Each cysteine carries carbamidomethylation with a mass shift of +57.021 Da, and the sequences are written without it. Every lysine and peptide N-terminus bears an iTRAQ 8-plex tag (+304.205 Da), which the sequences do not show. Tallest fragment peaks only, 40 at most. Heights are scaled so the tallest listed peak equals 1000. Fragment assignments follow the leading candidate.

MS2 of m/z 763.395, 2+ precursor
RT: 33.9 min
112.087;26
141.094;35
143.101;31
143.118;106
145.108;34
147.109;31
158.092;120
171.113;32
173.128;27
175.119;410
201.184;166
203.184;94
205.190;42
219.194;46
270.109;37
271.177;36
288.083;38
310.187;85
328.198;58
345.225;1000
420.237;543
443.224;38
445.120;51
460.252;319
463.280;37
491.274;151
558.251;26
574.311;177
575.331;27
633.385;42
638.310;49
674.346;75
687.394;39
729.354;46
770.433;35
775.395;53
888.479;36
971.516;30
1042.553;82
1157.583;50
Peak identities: 175.119 = y1 +R | 345.225 = y3 +GI | 460.252 = y4 +D | 674.346 = y6 +VD | 775.395 = y7 +T | 888.479 = y8 +I | 420.237 = b1 +D | 491.274 = b2 +A | 638.310 = b3 +M(+15.99) | 158.092 = y1-NH3 | 271.177 = y2-NH3 | 328.198 = y3-NH3 | 443.224 = y4-NH3 | 558.251 = y5-NH3 | 971.516 = y9-CH4SO | 1042.553 = y10-CH4SO | 574.311 = b3-CH4SO | 687.394 = b4-CH4SO | 463.280 = a2 | 143.118 = GI-CO internal | 171.113 = GI internal | 288.083 = DDG internal | 112.087 = imm. R-NH3
Best hit: DAM(+15.99)ITVDDGIR (99%)
Formula: C56[13C]7H108N17[15N]O23S; Calculated mass: 1524.7761 Da; Intensity explained: 80%; Bond coverage: 8 of 10; Observed mass: 1524.775 Da

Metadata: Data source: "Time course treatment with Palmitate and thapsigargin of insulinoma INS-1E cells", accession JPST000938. In terms of species, the sample is from Rattus rattus. The sample: material: INS-1E insulinoma cells; strain: INS-1E. Proteins were digested with trypsin. Spectra were recorded on LTQ Orbitrap Velos using HCD fragmentation.